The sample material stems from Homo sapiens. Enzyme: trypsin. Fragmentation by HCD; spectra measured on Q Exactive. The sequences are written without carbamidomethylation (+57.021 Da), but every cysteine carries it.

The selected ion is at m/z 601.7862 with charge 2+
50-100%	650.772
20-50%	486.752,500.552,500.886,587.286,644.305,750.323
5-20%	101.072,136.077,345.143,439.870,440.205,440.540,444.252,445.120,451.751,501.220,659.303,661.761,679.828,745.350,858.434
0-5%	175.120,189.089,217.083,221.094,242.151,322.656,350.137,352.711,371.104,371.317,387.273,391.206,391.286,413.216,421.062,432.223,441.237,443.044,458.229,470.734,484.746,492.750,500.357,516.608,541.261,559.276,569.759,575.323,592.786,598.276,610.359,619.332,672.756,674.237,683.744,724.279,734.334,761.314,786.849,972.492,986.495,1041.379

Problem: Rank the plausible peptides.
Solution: TDQLTPDQER (prob. 99%)

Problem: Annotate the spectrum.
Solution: 101.072 -> imm. Q, 175.120 -> y1, 189.089 -> a2, 217.083 -> b2, 322.656 -> y5^2, 345.143 -> b3, 432.223 -> y3, 458.229 -> b4, 484.746 -> y8-H2O^2, 541.261 -> b5-H2O, 559.276 -> b5, 592.786 -> parent-H2O^2, 644.305 -> y5, 745.350 -> y6, 858.434 -> y7, 986.495 -> y8